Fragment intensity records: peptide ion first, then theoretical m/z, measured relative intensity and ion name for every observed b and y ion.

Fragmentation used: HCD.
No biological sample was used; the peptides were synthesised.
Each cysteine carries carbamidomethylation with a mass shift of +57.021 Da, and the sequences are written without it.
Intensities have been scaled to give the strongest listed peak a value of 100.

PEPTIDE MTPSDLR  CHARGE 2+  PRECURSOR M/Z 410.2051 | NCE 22
175.12 ... 1 = y1
233.10 ... 33 = b2
288.20 ... 13 = y2
294.16 ... 100 = y5^2+
344.68 ... 4 = y6^2+
403.23 ... 1 = y3
490.26 ... 5 = y4
532.21 ... 1 = b5
587.31 ... 96 = y5
688.36 ... 6 = y6

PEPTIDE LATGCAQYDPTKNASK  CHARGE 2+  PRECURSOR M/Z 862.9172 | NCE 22
147.11 ... 7 = y1
185.13 ... 5 = b2
234.14 ... 16 = y2
286.18 ... 4 = b3
305.18 ... 8 = y3
419.22 ... 19 = y4
503.23 ... 9 = b5
547.32 ... 4 = y5
574.27 ... 10 = b6
691.82 ... 9 = y12^2+
702.32 ... 19 = b7
720.33 ... 25 = y13^2+
745.42 ... 100 = y7
770.86 ... 96 = y14^2+
789.86 ... 13 = b15^2+
806.38 ... 19 = y15^2+
860.45 ... 29 = y8
865.39 ... 11 = b8
980.41 ... 76 = b9
1023.51 ... 19 = y9
1151.57 ... 12 = y10
1222.61 ... 15 = y11
1306.61 ... 7 = b12
1420.65 ... 6 = b13
1491.69 ... 10 = b14
1540.71 ... 5 = y14

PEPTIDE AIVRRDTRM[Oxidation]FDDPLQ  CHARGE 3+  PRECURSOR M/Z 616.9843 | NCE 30
147.08 ... 100 = y1
185.13 ... 1 = b2
260.16 ... 16 = y2
298.70 ... 1 = b5^2+
356.22 ... 22 = b6^2+
357.21 ... 77 = y3
440.30 ... 1 = b4
472.24 ... 14 = y4
484.79 ... 3 = b8^2+
558.31 ... 2 = b9^2+
631.84 ... 3 = b10^2+
689.36 ... 36 = b11^2+
711.43 ... 3 = b6
746.87 ... 78 = b12^2+
795.40 ... 5 = b13^2+
851.94 ... 24 = b14^2+
1138.52 ... 2 = y9

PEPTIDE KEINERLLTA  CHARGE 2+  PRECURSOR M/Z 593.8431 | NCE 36
191.10 ... 17 = y2
258.14 ... 9 = b2
304.19 ... 1 = y3
371.23 ... 7 = b3
385.71 ... 8 = b6^2+
442.25 ... 8 = b7^2+
498.80 ... 9 = b8^2+
549.32 ... 5 = b9^2+
573.37 ... 12 = y5
614.31 ... 2 = b5
702.41 ... 12 = y6
770.42 ... 5 = b6
816.46 ... 58 = y7
883.50 ... 6 = b7
929.54 ... 100 = y8
996.58 ... 8 = b8
1058.58 ... 88 = y9

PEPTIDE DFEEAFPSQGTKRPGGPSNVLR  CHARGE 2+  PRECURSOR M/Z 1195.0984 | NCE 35
175.12 ... 100 = y1
263.10 ... 64 = b2
288.20 ... 11 = y2
387.27 ... 9 = y3
392.15 ... 57 = b3
501.31 ... 6 = y4
521.19 ... 44 = b4
588.35 ... 2 = y5
590.85 ... 7 = y11^2+
592.22 ... 24 = b5
641.37 ... 3 = y12^2+
669.88 ... 5 = y13^2+
685.40 ... 8 = y6
733.91 ... 3 = y14^2+
742.42 ... 9 = y7
799.44 ... 5 = y8
825.96 ... 12 = y16^2+
896.49 ... 58 = y9
899.49 ... 5 = y17^2+
935.01 ... 9 = y18^2+
999.53 ... 3 = y19^2+
1137.58 ... 3 = y21^2+

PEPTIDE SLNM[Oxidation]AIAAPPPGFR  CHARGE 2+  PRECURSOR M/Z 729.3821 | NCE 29
175.12 ... 2 = y1
201.12 ... 2 = b2
315.17 ... 5 = b3
322.19 ... 1 = y2
379.21 ... 1 = y3
462.20 ... 7 = b4
476.26 ... 4 = y4
533.24 ... 12 = b5
573.31 ... 7 = y5
646.32 ... 5 = b6
670.37 ... 100 = y6
717.36 ... 3 = b7
741.40 ... 28 = y7
788.40 ... 4 = b8
812.44 ... 57 = y8
885.45 ... 1 = b9
925.53 ... 18 = y9
982.50 ... 1 = b10
996.56 ... 10 = y10
1143.60 ... 1 = y11
1257.64 ... 1 = y12

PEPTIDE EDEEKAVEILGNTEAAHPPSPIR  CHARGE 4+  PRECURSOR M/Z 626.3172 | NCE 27
175.12 ... 2 = y1
245.08 ... 1 = b2
333.70 ... 5 = y6^2+
385.26 ... 1 = y3
402.23 ... 4 = y7^2+
430.56 ... 1 = y12^3+
437.75 ... 1 = y8^2+
465.71 ... 4 = b8^2+
473.27 ... 5 = y9^2+
487.26 ... 5 = y14^3+
522.25 ... 5 = b9^2+
537.79 ... 10 = y10^2+
569.34 ... 3 = y5
578.79 ... 1 = b10^2+
588.31 ... 12 = y11^2+
631.26 ... 1 = b5
645.33 ... 19 = y12^2+
666.39 ... 42 = y6
673.84 ... 100 = y13^2+
702.29 ... 2 = b6
714.85 ... 1 = b13^2+
730.39 ... 30 = y14^2+
753.40 ... 2 = y21^3+
786.93 ... 6 = y15^2+
791.74 ... 2 = y22^3+
801.36 ... 5 = b7
803.45 ... 5 = y7
851.45 ... 2 = y16^2+
874.49 ... 3 = y8
930.41 ... 21 = b8
945.53 ... 2 = y9
1043.49 ... 18 = b9
1074.57 ... 1 = y10
1156.57 ... 1 = b10

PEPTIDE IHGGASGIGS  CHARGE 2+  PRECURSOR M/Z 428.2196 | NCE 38
106.05 ... 100 = y1
163.07 ... 88 = y2
251.15 ... 83 = b2
276.16 ... 1 = y3
290.65 ... 1 = b7^2+
308.17 ... 19 = b3
333.18 ... 1 = y4
347.19 ... 1 = b8^2+
365.19 ... 12 = b4
436.23 ... 16 = b5
491.25 ... 6 = y6
523.26 ... 6 = b6
580.28 ... 69 = b7
693.37 ... 4 = b8
750.39 ... 1 = b9